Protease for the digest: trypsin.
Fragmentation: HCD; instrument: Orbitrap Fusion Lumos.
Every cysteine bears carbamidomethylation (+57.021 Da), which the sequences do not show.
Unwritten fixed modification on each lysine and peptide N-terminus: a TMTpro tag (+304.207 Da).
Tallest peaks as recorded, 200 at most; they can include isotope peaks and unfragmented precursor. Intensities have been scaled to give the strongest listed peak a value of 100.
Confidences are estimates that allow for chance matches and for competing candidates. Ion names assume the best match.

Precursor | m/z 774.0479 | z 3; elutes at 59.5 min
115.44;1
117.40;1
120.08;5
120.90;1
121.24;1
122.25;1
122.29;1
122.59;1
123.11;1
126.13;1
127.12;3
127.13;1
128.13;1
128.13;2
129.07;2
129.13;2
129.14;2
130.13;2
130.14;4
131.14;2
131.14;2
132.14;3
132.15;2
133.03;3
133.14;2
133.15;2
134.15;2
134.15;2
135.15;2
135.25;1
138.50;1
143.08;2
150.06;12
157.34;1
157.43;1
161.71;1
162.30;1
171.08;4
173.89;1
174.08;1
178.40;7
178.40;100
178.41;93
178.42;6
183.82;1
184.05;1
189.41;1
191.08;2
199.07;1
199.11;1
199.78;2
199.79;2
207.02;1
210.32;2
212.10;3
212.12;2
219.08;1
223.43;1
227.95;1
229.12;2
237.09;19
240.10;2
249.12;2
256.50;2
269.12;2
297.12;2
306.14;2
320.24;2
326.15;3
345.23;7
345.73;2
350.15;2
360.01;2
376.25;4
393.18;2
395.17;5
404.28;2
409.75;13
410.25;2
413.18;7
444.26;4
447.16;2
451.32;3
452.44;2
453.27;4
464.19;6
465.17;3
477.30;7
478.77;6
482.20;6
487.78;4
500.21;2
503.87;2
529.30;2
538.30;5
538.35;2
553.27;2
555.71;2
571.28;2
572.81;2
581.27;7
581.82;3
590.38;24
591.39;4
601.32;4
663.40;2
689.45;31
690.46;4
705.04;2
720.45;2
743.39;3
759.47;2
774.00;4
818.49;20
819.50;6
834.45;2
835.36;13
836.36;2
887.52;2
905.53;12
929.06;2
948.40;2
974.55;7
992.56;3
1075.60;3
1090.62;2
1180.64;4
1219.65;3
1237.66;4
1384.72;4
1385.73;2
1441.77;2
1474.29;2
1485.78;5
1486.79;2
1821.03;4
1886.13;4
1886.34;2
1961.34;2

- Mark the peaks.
  150.06 (y1 +M), 237.09 (y2 +S), 835.36 (y10), 376.25 (b1 +A), 477.30 (b2 +T), 590.38 (b3 +L), 689.45 (b4 +V), 818.49 (b5 +E), 905.53 (b6 +S), 992.56 (b7 +S), 1180.64 (b9 +TS), 1237.66 (b10 +G), 1384.72 (b11 +F), 1485.78 (b12 +T), 219.08 (y2-H2O), 887.52 (b6-H2O), 974.55 (b7-H2O), 1075.60 (b8-H2O), 1219.65 (b10-H2O), 212.10 (internal PGG), 269.12 (internal PGGG), 306.14 (internal GFT), 326.15 (internal PGGGG), 393.18 (internal TSGF), 413.18 (internal PGGGGS), 120.08 (imm(F)), 126.13 (reporter), 127.12 (reporter), 127.13 (reporter), 128.13 (reporter), 128.13 (reporter), 129.13 (reporter), 129.14 (reporter), 130.13 (reporter), 130.14 (reporter), 131.14 (reporter), 131.14 (reporter), 132.14 (reporter), 132.15 (reporter), 133.14 (reporter), 133.15 (reporter), 134.15 (reporter), 134.15 (reporter), 135.15 (reporter), 591.39 (b3 isotope), 690.46 (b4 isotope), 819.50 (b5 isotope), 836.36 (y10 isotope), 1385.73 (b11 isotope)

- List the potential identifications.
  ATLVESSTSGFTPGGGGSSVSM (prob. 99%)

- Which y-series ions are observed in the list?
  y1, y2 and y10.

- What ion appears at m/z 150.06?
  That's y1 at m/z 150.06, in other words the last residue (M), charge 1+.